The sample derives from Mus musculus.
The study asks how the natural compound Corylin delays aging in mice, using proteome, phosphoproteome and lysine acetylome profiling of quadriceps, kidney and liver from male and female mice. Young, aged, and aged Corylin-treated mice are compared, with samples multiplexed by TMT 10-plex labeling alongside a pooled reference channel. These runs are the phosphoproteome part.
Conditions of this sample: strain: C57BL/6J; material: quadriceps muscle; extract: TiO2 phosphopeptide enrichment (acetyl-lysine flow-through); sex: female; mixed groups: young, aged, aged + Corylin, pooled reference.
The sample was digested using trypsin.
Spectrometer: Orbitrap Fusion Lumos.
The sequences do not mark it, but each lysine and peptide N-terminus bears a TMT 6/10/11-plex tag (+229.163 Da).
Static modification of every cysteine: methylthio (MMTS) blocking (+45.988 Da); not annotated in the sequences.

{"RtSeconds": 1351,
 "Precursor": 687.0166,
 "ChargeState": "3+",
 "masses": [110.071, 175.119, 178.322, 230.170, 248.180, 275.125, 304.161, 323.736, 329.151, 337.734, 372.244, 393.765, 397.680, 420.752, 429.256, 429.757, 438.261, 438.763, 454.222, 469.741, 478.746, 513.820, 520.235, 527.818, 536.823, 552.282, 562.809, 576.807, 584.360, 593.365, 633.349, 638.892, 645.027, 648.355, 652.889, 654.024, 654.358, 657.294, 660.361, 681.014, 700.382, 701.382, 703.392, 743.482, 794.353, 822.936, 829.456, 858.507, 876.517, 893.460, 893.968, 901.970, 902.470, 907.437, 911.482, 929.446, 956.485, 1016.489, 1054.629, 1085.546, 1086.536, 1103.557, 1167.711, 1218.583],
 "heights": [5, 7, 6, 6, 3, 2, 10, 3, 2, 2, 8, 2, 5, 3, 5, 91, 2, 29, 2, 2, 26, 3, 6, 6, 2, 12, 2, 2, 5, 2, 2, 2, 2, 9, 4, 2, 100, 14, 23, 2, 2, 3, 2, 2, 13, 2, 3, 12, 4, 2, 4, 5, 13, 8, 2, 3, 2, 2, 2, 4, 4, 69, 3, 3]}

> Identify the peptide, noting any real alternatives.
SKS(ph)DPVLHHSEER (confidence 90%); or S(ph)KSDPVLHHSEER (confidence 5%)
Same sequence; the site is what is uncertain.

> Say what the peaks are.
ion	m/z
y1	175.119
y2	304.161
y4	520.235
y5	657.294
y5++	329.151
y6	794.353
y6++	397.680
y7	907.437
y7++	454.222
y9	1103.557
y9++	552.282
y10	1218.583
b2++	337.734
b4	956.485
b4++	478.746
b6++	576.807
b7++	633.349
y9-H2O	1085.546
y9-NH3	1086.536
y12-H3PO4++	822.936
b3-H3PO4	743.482
b3-H3PO4++	372.244
b4-H3PO4	858.507
b4-H3PO4++	429.757
b4-H2O++	469.741
b6-H3PO4	1054.629
b6-H3PO4++	527.818
b7-H3PO4	1167.711
b7-H3PO4++	584.360
b8-H3PO4++	652.889
b11-H3PO4++	829.456
precursor-H3PO4+++	654.358
precursor-H2O+++	681.014
int HH	275.125
H immonium	110.071
tag ion	230.170